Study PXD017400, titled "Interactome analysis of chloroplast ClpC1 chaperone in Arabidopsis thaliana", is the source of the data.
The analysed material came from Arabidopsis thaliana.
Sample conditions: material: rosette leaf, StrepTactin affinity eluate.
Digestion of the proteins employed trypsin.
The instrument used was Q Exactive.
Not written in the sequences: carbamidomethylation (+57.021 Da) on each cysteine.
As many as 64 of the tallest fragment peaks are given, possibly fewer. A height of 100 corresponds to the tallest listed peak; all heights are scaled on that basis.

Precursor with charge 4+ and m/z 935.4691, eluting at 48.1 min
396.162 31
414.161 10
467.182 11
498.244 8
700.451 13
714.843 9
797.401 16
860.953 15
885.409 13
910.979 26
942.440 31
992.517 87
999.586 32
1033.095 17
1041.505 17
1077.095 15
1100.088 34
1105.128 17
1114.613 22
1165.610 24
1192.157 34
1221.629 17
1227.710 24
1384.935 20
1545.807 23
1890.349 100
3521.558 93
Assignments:
700.451 y6
999.586 y9 +GLE
1114.613 y10 +D
1227.710 y11 +L
910.979 y17(2+)
992.517 y18(2+) +Y
414.161 b4
467.182 b5-H2O
Peptide candidates:
#1 (pyro)-QSQSAPLTVEEQIM(ox)TIYTGTNGYLDGLEIGQVRK (0.60)
#2 something else (0.40)
Precursor neutral mass: 3737.847 Da